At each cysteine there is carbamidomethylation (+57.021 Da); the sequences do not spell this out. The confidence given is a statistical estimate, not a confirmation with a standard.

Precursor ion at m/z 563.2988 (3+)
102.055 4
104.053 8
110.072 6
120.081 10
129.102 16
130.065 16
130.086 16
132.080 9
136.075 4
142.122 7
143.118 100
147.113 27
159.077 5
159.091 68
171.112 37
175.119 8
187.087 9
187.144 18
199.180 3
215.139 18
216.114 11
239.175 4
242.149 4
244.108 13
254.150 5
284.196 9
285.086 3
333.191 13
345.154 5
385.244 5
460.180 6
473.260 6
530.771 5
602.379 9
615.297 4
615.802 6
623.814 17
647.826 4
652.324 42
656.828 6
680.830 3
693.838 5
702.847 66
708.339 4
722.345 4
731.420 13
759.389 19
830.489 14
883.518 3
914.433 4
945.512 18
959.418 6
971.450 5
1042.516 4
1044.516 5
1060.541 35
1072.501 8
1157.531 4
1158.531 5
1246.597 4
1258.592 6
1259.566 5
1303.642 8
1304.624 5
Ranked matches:
1) GLITGWDDVERLWK, probability 0.99
Chemical formula: C78H118N20O22
Theoretical neutral mass: 1686.8730 Da
Precursor error: +1.0 ppm
Intensity explained: 77%
Source protein: Actin-related protein T2 (ACTRT2, Q8TDY3)
Protein positions: 78-91
Protein's organism: Homo sapiens
Observed mass: 1686.875 Da
Stretches of unproven order: G1-L2, R11-L12
Interpreted peaks:
147.113,y1
333.191,y2
602.379,y4
731.420,y5
830.489,y6
945.512,y7
473.260,y7^2
1060.541,y8
530.771,y8^2
623.814,y9^2
1303.642,y10
652.324,y10^2
702.847,y11^2
759.389,y12^2
171.112,b2
284.196,b3
385.244,b4
129.102,y1-18
130.086,y1-17
615.297,y9-17^2
693.838,y11-18^2
143.118,a2
159.077,TG internal
187.144,IT-28 internal
215.139,IT internal
216.114,GW-28 internal
244.108,GW internal
345.154,TGW internal
460.180,TGWD internal
102.055,E immonium
159.091,W immonium

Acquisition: Taxonomy: Homo sapiens. Experimental condition: material: ejaculated spermatozoa. The protease here was trypsin. Fragmentation mode: HCD.